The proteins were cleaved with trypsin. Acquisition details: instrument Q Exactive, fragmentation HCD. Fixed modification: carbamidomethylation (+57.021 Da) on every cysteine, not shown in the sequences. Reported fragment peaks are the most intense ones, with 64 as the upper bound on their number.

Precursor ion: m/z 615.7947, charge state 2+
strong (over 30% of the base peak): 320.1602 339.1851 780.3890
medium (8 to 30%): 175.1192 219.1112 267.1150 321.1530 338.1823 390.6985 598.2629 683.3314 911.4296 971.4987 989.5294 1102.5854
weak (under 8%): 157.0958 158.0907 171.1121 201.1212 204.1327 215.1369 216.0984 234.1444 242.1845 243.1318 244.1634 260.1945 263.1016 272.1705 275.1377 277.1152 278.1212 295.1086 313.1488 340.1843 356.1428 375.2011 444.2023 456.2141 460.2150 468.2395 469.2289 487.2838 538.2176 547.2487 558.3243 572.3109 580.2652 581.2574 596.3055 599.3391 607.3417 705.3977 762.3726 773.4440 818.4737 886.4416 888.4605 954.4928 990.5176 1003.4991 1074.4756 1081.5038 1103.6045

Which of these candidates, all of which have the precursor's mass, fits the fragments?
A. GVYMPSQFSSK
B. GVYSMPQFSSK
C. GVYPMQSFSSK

GVYMPSQFSSK, option A. Ion matches (b and y): 11 for A, 8 for B and 8 for C.

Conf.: very high, 99%
Fragment matches: 157.10 b2, 234.14 y2, 313.15 internal PSQ, 320.16 b3, 390.70 y7^2, 456.21 y8^2, 460.22 internal PSQF, 468.24 y4, 547.25 internal PSQFS, 596.31 y5, 683.33 y6, 762.37 y7-18, 780.39 y7, 911.43 y8, 1074.48 y9